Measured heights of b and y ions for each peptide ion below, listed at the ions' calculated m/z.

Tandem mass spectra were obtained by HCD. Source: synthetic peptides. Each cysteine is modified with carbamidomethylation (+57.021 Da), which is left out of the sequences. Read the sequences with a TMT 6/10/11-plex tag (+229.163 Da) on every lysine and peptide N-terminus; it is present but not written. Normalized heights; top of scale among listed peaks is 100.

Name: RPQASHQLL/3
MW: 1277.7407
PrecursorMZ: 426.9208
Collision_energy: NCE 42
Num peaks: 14
132.102 12 y(1)+
193.639 4 b(1)++
245.186 6 y(2)+
306.195 9 b(3)++
341.714 12 b(4)++
385.230 100 b(5)++
386.271 15 b(1)+
453.759 62 b(6)++
483.324 10 b(2)+
517.788 8 b(7)++
611.383 3 b(3)+
682.420 6 b(4)+
769.452 35 b(5)+
906.511 7 b(6)+

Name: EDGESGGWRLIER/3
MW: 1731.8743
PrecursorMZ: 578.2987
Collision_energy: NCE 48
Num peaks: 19
175.119 100 y(1)+
304.162 15 y(2)+
359.213 22 b(1)+
417.246 20 y(3)+
465.269 1 y(7)++
474.240 50 b(2)+
493.780 2 y(8)++
530.330 30 y(4)+
531.261 42 b(3)+
537.296 7 y(9)++
602.283 13 b(9)++
630.328 11 y(11)++
660.304 25 b(4)+
687.842 2 y(12)++
747.336 6 b(5)+
804.357 8 b(6)+
861.379 11 b(7)+
872.510 2 y(6)+
1047.458 2 b(8)+

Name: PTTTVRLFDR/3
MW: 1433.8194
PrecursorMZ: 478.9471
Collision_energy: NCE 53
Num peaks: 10
175.119 100 y(1)+
219.111 3 y(3)++
290.146 8 y(2)+
403.238 4 y(6)++
428.271 16 b(2)+
437.214 8 y(3)+
443.271 3 b(6)++
529.318 10 b(3)+
550.298 8 y(4)+
630.366 5 b(4)+

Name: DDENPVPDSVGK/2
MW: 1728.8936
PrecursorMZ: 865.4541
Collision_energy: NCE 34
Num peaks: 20
345.197 24 b(1)+
376.276 19 y(1)+
416.242 4 y(6)++
433.297 53 y(2)+
460.224 69 b(2)+
532.366 10 y(3)+
589.267 37 b(3)+
619.398 63 y(4)+
703.310 65 b(4)+
734.425 5 y(5)+
800.362 28 b(5)+
831.477 100 y(6)+
899.431 44 b(6)+
930.546 4 y(7)+
1027.599 24 y(8)+
1111.510 12 b(8)+
1141.641 5 y(9)+
1198.542 2 b(9)+
1270.684 3 y(10)+
1297.611 1 b(10)+

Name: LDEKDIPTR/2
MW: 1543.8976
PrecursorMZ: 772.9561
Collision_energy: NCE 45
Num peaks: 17
175.119 52 y(1)+
276.167 4 y(2)+
343.254 11 b(1)+
373.219 37 y(3)+
458.281 31 b(2)+
472.794 1 b(4)++
486.303 100 y(4)+
530.308 33 b(5)++
544.319 2 y(7)++
586.850 2 b(6)++
587.324 11 b(3)+
601.330 5 y(5)+
944.582 4 b(4)+
958.588 4 y(6)+
1059.609 19 b(5)+
1087.631 9 y(7)+
1202.658 3 y(8)+

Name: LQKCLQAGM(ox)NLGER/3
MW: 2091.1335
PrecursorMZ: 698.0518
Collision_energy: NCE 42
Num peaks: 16
175.119 100 y(1)+
181.095 2 y(3)++
304.162 5 y(2)+
343.254 48 b(1)+
361.183 15 y(3)+
414.789 22 b(3)++
471.313 24 b(2)+
474.267 11 y(4)+
494.804 35 b(4)++
551.346 21 b(5)++
588.310 14 y(5)+
615.376 33 b(6)++
650.894 12 b(7)++
679.405 19 b(8)++
988.601 2 b(4)+
1101.685 2 b(5)+

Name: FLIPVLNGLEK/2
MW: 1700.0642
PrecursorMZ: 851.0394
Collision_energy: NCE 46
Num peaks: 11
376.276 15 y(1)+
377.239 100 b(1)+
490.323 63 b(2)+
505.318 9 y(2)+
603.407 16 b(3)+
618.402 3 y(3)+
675.424 7 y(4)+
789.467 5 y(5)+
799.528 2 b(5)+
902.551 3 y(6)+
1098.672 4 y(8)+